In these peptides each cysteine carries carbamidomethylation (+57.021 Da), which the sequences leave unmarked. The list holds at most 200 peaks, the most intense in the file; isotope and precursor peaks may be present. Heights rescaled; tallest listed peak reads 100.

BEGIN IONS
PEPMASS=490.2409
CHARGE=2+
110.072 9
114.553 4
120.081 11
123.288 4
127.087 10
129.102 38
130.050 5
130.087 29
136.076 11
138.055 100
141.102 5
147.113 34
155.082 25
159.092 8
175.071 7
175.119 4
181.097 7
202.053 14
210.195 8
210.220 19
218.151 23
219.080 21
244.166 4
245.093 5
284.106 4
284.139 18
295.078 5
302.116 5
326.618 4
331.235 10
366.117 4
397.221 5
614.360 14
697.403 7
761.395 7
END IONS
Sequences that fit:
  AM[+15.9949]M[+15.9949]PWIAK, probability 0.99
PTMs: oxidation on M2 and oxidation on M3
Chemical formula: C44H70N10O11S2
Calculated monoisotopic mass: 978.4667 Da
Precursor error: +0.6 ppm
Bond coverage: 5 of 7
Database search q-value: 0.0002
Source protein: Ketol-acid reductoisomerase (NADP(+)) (ilvC, Q0KCU2)
Location: 322-329
Neutral mass: 978.467 Da
Order not shown by the fragments: A1-M2, P4-W5
Peak labels:
129.102 y1-H2O
147.113 y1
130.087 y1-NH3
155.082 b2-CH4SO
218.151 y2
219.080 b2
614.360 y5
331.235 y3
159.092 imm W
697.403 y6-CH4SO
761.395 y6
397.221 internal PWI
302.116 b3-CH4SO
366.117 b3

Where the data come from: The sample was sourced from Cupriavidus necator H16. Sample details: strain: Re2058/pCB113 (derived from H16); material: promoter pull-down eluate from crude protein extract; medium: mineral salts medium with canola oil and urea; treatment: promoter DNA pull-down. Digestion protease: trypsin. The instrument in this experiment was Q Exactive HF. The peak lists were processed by MaxQuant, which moves fragments of known charge to their 1+ m/z.